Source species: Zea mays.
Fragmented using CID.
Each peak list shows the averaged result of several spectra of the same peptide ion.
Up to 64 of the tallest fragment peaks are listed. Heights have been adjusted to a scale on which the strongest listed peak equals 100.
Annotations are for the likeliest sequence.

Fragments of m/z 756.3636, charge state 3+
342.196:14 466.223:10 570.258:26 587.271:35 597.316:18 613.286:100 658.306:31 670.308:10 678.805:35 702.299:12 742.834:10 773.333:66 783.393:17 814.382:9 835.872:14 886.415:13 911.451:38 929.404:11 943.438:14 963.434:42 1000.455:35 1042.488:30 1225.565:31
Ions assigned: 587.271: y5; 658.306: y6 +A; 773.333: y7 +D; 886.415: y8 +I; 943.438: y9 +G; 1000.455: y10 +G; 1225.565: y12 +PQ; 613.286: y12(2+); 678.805: y13(2+) +M; 742.834: y14(2+) +Q; 835.872: y15(2+) +W; 963.434: y18(2+) +PSA; 342.196: b3 +IDI; 597.316: b6 +PSA; 783.393: b7 +W; 911.451: b8 +Q; 1042.488: b9 +M; 570.258: PSAWQ internal
Match: IDIPSAWQMPQGGIDAGEEPR [99%]
Modified residues: none | Monoisotopic mass: 2266.0688 Da | Intensity explained: 92%